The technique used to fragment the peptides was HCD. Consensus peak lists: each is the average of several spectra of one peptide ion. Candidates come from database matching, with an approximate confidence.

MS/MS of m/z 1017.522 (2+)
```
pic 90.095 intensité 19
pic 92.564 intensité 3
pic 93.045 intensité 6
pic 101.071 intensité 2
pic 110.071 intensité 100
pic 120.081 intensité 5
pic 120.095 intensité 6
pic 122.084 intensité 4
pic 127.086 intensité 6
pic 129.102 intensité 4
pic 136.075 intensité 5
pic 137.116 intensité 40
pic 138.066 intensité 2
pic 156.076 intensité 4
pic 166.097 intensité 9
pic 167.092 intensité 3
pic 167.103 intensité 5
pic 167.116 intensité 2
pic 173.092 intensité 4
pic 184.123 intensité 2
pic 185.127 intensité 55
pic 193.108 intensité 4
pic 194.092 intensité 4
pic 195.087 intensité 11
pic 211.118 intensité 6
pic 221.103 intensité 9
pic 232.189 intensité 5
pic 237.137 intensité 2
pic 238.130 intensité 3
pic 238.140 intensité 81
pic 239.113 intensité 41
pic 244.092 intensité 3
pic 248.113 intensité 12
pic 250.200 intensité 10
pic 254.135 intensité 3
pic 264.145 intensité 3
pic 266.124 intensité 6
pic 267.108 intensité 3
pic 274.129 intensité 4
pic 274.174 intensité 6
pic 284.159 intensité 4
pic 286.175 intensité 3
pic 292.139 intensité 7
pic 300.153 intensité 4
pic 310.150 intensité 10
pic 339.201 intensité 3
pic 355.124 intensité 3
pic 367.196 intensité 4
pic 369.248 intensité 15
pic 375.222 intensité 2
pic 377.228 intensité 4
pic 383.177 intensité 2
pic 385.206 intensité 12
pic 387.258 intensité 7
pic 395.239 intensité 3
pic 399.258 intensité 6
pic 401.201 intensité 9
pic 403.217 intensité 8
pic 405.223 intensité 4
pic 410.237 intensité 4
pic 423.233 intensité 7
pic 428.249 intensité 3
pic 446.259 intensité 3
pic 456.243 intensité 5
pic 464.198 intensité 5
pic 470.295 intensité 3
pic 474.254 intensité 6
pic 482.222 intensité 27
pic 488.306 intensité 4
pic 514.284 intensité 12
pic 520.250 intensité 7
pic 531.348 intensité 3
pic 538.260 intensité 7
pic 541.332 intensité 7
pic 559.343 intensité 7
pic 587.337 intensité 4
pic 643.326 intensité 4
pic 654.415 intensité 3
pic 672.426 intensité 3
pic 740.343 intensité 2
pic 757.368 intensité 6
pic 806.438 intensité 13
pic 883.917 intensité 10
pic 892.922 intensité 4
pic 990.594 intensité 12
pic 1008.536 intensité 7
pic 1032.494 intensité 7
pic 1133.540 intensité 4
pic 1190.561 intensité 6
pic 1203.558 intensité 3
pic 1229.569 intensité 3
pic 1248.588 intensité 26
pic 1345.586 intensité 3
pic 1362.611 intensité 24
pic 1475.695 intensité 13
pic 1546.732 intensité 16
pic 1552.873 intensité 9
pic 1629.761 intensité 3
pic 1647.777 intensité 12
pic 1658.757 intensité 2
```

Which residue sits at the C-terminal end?
The residue is arginine (R).

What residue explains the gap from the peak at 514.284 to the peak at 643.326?
The observed gap, 129.042, agrees with the residue mass of glutamate (E), 129.043.

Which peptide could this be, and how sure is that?
IK(+8.01)HTAIDGGTFQNEITDR(+10.01)
Est. probability: 99%
Runners-up: none

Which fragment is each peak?
- 110.071: Imm-H
- 185.127: y1
- 239.113: internal HT
- 1362.611: y12
- 1546.732: y14
- 369.248: b3-H2O
- 1475.695: y13
- 514.284: y4
- 1647.777: y15
- 310.150: internal HTA
- 883.917: y16-H2O²⁺
- 250.200: b2
- 401.201: y3
- 221.103: internal HT-H2O
- 559.343: b5
- 292.139: internal HTA-H2O
- 387.258: b3
- 541.332: b5-H2O
- 423.233: internal HTAI
- 1032.494: y8
- 757.368: y6
- 274.174: internal K(+8.01)H
- 1190.561: y10
- 211.118: internal HT-CO
- 232.189: b2-H2O
- 120.081: Imm-F
- 892.922: y16²⁺
- 300.153: y2
- 488.306: b4
- 173.092: internal TA
- 1133.540: y9
- 643.326: y5
- 244.092: internal NE
- 1229.569: y11-H2O
- 470.295: b4-H2O
- 654.415: b6-H2O
- 672.426: b6
- 1345.586: y12-NH3
- 1629.761: y15-H2O
- 446.259: internal K(+8.01)HTA
- 286.175: internal TAI
- 531.348: a5
- 740.343: y6-NH3
- 167.116: y1-H2O
- 101.071: Imm-Q
- 375.222: internal K(+8.01)HT

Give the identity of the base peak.
Ion Imm-H is the peak at m/z 110.071: the immonium ion of histidine.

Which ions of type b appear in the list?
b2, b3, b4, b5 and b6.

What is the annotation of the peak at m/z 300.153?
You are looking at y2 at m/z 300.153, which corresponds to the last 2 residues (DR), charge 1+.